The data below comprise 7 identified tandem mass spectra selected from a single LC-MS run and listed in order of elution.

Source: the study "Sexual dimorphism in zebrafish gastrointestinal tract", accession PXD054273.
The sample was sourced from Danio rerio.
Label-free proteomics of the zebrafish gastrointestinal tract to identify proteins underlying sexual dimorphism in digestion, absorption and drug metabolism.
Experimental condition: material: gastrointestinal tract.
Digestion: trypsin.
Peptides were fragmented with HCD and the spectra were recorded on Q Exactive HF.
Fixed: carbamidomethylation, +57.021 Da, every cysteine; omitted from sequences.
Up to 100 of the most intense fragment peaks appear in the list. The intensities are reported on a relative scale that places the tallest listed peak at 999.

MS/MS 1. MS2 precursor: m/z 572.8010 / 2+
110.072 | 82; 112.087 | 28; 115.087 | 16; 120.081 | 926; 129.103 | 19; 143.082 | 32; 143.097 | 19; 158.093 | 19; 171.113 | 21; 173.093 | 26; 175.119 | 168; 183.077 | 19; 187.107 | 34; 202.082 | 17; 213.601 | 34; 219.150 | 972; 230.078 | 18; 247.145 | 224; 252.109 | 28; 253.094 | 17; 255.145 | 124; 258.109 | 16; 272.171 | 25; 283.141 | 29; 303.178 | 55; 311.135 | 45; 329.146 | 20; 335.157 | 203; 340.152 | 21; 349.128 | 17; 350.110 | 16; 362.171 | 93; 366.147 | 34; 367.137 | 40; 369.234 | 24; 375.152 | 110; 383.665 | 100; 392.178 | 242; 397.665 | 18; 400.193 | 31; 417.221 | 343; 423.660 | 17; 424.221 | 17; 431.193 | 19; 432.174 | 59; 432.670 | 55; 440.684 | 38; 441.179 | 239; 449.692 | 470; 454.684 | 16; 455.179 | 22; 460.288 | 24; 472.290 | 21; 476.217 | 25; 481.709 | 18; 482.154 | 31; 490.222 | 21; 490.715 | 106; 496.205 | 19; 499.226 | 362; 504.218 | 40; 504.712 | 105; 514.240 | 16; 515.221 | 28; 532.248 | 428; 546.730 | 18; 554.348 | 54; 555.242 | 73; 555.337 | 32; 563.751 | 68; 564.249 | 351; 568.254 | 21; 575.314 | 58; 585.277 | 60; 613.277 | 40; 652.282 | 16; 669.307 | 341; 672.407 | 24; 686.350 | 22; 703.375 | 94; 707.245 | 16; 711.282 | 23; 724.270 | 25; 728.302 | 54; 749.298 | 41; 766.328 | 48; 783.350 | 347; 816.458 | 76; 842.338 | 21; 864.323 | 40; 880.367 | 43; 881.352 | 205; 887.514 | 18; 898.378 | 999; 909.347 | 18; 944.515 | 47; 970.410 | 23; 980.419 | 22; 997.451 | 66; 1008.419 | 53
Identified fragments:
- 175.119: y1
- 460.288: y4
- 575.314: y5
- 703.375: y6
- 816.458: y7
- 944.515: y9
- 258.109: b3
- 329.146: b4
- 158.093: y1-NH3
- 686.350: y6-NH3
- 183.077: b2-H2O
- 311.135: b4-H2O
- 424.221: b5-H2O
- 173.093: a2
- 112.087: immonium R-NH3
Candidate peptides:
1. EAGALQDTIAR (prob. 90%)
Molecular formula: C47H81N15O18
Matched intensity: 7%
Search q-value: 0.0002
Protein match: Desmin b (desmb, Q05AI8)
Organism: Danio rerio
Observed mass: 1143.587 Da

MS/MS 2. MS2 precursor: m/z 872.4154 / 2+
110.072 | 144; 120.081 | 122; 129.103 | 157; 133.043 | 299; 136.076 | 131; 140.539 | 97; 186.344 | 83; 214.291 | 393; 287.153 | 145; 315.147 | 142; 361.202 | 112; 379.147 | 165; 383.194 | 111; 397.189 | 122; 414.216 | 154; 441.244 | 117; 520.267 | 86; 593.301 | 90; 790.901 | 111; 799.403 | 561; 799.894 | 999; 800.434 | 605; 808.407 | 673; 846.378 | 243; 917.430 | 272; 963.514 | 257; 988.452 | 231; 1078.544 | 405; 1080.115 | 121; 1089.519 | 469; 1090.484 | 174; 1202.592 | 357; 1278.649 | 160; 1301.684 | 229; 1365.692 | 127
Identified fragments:
- 963.514: y9
- 1078.544: y10
- 1278.649: y12
- 1365.692: y13
- 379.147: b3
- 129.103: y1-H2O
- 120.081: immonium F
- 133.043: immonium C(cam)
- 136.076: immonium Y
Candidate peptides:
1. FACSSIDYPGEVTVAK (prob. 90%)
Molecular formula: C77H118N18O26S
Matched intensity: 21%
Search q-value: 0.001
Protein match: Uncharacterized protein cusr (si:dkey-16m19.1, A0A8M1PV78)
Organism: Danio rerio
Observed mass: 1742.816 Da

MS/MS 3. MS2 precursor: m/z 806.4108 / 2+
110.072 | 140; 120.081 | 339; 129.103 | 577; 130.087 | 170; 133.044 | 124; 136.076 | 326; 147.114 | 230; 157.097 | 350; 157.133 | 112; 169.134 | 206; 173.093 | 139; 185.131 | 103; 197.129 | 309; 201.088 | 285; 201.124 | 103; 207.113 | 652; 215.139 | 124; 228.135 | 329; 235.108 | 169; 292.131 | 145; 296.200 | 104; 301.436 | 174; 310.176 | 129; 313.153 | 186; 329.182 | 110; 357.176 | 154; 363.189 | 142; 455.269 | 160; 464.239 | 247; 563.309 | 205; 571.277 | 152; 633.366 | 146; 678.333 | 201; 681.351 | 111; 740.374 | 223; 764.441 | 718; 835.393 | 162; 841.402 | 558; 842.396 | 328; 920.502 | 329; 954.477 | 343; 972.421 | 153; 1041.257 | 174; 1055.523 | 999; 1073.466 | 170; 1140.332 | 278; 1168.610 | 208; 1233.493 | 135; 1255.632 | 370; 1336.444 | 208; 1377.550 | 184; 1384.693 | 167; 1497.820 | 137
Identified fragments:
- 147.114: y1
- 363.189: y3
- 464.239: y4
- 563.309: y5
- 678.333: y6
- 841.402: y7
- 954.477: y8
- 1055.523: y9
- 1168.610: y10
- 1255.632: y11
- 1384.693: y12
- 157.097: b2
- 228.135: b3
- 357.176: b4
- 130.087: y1-NH3
- 129.103: a2
- 329.182: a4
- 173.093: int(AE-CO)
- 197.129: int(LT-H2O)
- 201.088: int(AE)
- 201.124: int(SL)
- 215.139: int(LT)
- 136.076: immonium Y
Candidate peptides:
1. GVAESLTIYDVTSEK (prob. 99%)
Molecular formula: C70H114N16O27
Matched intensity: 51%
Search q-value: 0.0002
Observed mass: 1610.807 Da

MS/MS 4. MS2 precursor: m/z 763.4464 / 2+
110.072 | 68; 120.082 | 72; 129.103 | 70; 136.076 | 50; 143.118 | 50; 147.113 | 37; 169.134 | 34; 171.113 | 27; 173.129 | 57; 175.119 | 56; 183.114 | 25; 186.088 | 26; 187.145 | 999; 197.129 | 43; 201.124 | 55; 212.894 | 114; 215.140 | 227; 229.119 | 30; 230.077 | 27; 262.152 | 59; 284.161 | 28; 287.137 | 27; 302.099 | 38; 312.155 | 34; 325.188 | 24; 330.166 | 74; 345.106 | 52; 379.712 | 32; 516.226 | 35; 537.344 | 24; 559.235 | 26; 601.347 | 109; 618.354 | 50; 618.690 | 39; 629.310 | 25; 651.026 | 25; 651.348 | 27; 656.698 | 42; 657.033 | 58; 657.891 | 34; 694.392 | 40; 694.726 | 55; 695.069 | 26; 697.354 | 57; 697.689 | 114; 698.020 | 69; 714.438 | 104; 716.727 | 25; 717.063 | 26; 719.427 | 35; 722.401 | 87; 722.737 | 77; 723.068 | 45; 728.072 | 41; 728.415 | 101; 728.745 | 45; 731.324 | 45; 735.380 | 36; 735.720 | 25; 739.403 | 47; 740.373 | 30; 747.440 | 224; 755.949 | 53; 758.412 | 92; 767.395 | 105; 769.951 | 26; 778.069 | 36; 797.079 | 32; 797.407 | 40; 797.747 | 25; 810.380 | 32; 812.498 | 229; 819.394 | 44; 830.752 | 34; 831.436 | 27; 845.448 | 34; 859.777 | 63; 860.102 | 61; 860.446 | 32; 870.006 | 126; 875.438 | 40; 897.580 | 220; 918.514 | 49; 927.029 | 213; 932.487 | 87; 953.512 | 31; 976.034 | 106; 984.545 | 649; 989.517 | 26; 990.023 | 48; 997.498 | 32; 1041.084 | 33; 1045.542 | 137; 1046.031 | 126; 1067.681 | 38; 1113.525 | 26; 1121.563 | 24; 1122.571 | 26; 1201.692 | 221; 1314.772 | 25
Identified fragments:
- 147.113: y1
- 897.580: y8
- 1067.681: y10
- 215.140: b2
- 330.166: b3
- 516.226: b5
- 629.310: b6
- 129.103: y1-H2O
- 197.129: b2-H2O
- 312.155: b3-H2O
- 187.145: a2
- 302.099: int(DEG)
- 325.188: int(PQV)
- 537.344: int(PQVIV)
Candidate peptides:
1. LTDEGIPQVIVLTK (prob. 99%)
Molecular formula: C69H120N16O22
Matched intensity: 25%
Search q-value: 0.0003
Protein match: Interferon-induced protein 44-like (ifi44a1, E7F125)
Organism: Danio rerio
Observed mass: 1524.878 Da

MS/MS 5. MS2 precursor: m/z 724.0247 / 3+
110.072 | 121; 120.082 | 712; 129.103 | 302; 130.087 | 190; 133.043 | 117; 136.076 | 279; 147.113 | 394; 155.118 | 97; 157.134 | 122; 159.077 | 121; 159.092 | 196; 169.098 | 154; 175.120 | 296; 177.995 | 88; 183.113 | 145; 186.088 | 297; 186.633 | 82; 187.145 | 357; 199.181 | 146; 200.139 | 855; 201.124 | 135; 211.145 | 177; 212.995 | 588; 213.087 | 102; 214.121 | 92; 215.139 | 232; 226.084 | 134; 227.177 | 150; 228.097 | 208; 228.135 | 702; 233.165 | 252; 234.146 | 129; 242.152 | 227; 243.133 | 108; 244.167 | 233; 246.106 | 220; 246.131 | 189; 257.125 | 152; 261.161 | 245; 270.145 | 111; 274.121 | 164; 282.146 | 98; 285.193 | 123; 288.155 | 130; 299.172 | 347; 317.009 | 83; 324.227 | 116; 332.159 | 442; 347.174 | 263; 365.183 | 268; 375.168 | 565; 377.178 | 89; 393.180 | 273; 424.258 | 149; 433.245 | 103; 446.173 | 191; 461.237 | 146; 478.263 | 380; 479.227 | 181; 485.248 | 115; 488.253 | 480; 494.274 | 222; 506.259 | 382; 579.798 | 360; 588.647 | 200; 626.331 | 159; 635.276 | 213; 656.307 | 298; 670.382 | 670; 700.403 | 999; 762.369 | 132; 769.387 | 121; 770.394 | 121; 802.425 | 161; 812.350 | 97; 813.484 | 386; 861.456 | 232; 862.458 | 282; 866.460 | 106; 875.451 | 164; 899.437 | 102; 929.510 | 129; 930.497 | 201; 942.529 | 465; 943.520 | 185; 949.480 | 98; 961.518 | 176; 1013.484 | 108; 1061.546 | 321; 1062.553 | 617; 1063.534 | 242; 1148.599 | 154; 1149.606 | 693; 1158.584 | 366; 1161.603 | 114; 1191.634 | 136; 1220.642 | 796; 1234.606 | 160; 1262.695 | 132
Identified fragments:
- 147.113: y1
- 234.146: y2
- 670.382: y6
- 1061.546: y9
- 1158.584: y10
- 579.798: y10(2+)
- 274.121: b2
- 446.173: b4
- 656.307: b6
- 769.387: b7
- 129.103: y1-H2O
- 130.087: y1-NH3
- 133.043: a1
- 246.131: a2
- 136.076: immonium Y
- 770.394: b7 13C
Candidate peptides:
1. CLGDPLLENPPYMPPLESK (prob. 99%)
Molecular formula: C97H152N22O30S2
Matched intensity: 17%
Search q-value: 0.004
Protein match: Sucrase-isomaltase, intestinal (si, A0AC58HWA7)
Organism: Danio rerio
Observed mass: 2169.052 Da

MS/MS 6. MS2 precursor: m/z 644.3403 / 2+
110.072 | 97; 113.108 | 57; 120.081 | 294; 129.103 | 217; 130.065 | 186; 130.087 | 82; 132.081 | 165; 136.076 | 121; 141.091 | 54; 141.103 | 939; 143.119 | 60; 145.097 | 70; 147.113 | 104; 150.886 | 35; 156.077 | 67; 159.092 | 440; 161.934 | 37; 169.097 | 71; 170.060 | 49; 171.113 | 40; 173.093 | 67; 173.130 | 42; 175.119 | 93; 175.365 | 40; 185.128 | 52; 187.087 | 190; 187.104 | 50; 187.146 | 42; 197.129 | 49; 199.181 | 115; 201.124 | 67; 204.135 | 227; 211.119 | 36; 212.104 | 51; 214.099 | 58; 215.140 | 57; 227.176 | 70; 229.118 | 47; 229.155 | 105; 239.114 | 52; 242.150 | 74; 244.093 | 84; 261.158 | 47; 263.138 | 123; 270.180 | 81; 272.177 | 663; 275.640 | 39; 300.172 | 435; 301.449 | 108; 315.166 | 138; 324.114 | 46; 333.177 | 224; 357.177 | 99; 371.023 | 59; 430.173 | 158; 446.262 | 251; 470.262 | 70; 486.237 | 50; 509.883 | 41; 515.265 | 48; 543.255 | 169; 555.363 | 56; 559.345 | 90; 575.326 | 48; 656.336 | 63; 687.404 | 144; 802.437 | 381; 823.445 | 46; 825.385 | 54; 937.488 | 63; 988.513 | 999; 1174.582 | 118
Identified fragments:
- 147.113: y1
- 204.135: y2
- 333.177: y3
- 446.262: y4
- 559.345: y5
- 687.404: y6
- 802.437: y7
- 988.513: y8
- 1174.582: y9
- 300.172: b2
- 129.103: y1-H2O
- 130.087: y1-NH3
- 315.166: y3-H2O
- 825.385: b6-NH3
- 937.488: b7-H2O
- 272.177: a2
- 199.181: int(II-CO)
- 227.176: int(II)
- 242.150: int(QI)
- 244.093: int(DQ)
- 357.177: int(DQI)
- 430.173: int(WDQ)
- 470.262: int(DQII)
- 543.255: int(WDQI)
- 159.092: immonium W
Candidate peptides:
1. IWWDQIIEGK (prob. 99%)
Molecular formula: C62H90N14O16
Matched intensity: 56%
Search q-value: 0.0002
Protein match: Meprin A subunit (mep1a.2, B3DKP9)
Organism: Danio rerio
Observed mass: 1286.666 Da

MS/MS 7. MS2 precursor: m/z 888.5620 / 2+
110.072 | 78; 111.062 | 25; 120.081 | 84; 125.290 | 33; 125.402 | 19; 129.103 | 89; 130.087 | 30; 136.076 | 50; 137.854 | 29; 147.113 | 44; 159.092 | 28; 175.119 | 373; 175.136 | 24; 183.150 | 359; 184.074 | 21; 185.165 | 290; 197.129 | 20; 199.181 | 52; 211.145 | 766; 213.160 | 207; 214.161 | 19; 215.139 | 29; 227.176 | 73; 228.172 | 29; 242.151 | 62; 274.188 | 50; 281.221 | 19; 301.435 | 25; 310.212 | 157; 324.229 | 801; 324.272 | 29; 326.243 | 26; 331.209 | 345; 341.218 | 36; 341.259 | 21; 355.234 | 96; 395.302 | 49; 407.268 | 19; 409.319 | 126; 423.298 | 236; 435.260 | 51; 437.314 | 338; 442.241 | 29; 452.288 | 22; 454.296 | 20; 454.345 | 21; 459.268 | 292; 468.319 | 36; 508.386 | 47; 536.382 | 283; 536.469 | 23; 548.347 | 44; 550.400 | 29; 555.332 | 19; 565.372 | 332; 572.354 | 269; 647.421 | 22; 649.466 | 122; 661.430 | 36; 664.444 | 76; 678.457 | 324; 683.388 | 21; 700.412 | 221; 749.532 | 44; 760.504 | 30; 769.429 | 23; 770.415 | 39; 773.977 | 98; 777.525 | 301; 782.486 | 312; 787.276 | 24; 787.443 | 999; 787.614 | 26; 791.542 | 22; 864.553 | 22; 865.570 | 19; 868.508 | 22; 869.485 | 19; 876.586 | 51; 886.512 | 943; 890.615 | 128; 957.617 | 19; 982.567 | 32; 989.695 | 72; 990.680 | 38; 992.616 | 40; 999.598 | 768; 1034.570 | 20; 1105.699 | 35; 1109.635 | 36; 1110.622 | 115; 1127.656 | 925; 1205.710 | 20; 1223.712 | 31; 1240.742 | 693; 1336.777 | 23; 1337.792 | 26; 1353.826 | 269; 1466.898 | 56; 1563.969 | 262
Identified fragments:
- 175.119: y1
- 274.188: y2
- 331.209: y3
- 459.268: y4
- 572.354: y5
- 700.412: y6
- 787.443: y7
- 886.512: y8
- 999.598: y9
- 1127.656: y10
- 1240.742: y11
- 1353.826: y12
- 1466.898: y13
- 1563.969: y14
- 782.486: y14(2+)
- 213.160: b2
- 310.212: b3
- 423.298: b4
- 536.382: b5
- 649.466: b6
- 777.525: b7
- 890.615: b8
- 442.241: y4-NH3
- 555.332: y5-NH3
- 683.388: y6-NH3
- 769.429: y7-H2O
- 770.415: y7-NH3
- 868.508: y8-H2O
- 869.485: y8-NH3
- 982.567: y9-NH3
- 1110.622: y10-NH3
- 1223.712: y11-NH3
- 773.977: y14-NH3(2+)
- 760.504: b7-NH3
- 185.165: a2
- 395.302: a4
- 508.386: a5
- 749.532: a7
- 183.150: int(IP-CO)
- 199.181: int(LL-CO)
- 211.145: int(IP)
- 227.176: int(LL)
- 242.151: int(LQ)
- 324.229: int(IPL)
- 341.218: int(QLV)
- 355.234: int(LLQ)
- 437.314: int(IPLL)
- 468.319: int(LLLQ)
- 565.372: int(PLLLQ)
- 678.457: int(PLLLQL)
Candidate peptides:
1. VIPLLLQLVSQIQGVR (prob. 99%)
Molecular formula: C82H146N22O21
Matched intensity: 88%
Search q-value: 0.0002
Protein match: BOS complex subunit NOMO1 (nomo, X1WEJ6)
Organism: Danio rerio
Observed mass: 1775.109 Da